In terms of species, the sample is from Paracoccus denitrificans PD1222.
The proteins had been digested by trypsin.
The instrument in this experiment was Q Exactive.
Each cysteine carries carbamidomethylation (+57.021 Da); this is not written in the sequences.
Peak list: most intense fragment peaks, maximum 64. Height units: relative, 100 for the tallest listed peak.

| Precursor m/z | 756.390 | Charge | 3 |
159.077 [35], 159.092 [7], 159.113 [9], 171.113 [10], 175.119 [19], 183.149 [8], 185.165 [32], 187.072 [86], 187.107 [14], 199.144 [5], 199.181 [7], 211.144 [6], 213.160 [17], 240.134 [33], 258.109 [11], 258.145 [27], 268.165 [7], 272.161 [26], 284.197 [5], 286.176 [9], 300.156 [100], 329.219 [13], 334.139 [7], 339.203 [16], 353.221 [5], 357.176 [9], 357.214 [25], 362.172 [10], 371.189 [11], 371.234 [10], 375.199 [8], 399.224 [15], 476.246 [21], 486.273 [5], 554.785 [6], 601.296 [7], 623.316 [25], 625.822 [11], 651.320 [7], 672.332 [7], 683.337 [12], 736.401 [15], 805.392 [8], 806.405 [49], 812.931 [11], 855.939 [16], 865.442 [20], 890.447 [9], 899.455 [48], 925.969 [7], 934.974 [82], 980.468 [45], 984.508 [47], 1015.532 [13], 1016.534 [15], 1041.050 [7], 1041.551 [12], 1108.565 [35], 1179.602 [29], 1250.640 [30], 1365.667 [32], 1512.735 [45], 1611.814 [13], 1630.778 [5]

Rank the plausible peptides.
GEIVASVVFDAAKDELFTAER [0.99]

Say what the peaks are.
300.156: b3
187.072: b2
934.974: y17++
806.405: y14++
899.455: y16++
984.508: y18++
980.468: y8
1512.735: y13
1108.565: y9
159.077: a2
240.134: int(VAS-H2O)
1365.667: y12
185.165: int(IV-CO)
1250.640: y11
1179.602: y10
258.145: int(VAS)
272.161: a3
623.316: y5
357.214: int(VASV)
476.246: y4
865.442: y7
175.119: y1
213.160: int(IV)
855.939: y15++
399.224: b4
736.401: y6
187.107: int(SV)
1611.814: y14
1041.551: y19++ 13C
683.337: y12++
258.109: int(DAA)
625.822: y11++
171.113: int(VA)
362.172: int(VFD)
890.447: y16-H2O++
286.176: int(SVV)
159.113: int(SV-CO)
375.199: y3
925.969: y17-H2O++
334.139: int(FDA)
268.165: int(SVV-H2O)
1041.050: y19++
554.785: y9++
199.144: int(VV)
284.197: int(IVA)

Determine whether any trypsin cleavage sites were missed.
After K13; 1 in total.

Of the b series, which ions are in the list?
b2, b3 and b4.

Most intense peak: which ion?
The annotation at m/z 300.156 is b3, which stands for the first 3 residues (GEI), charge 1+.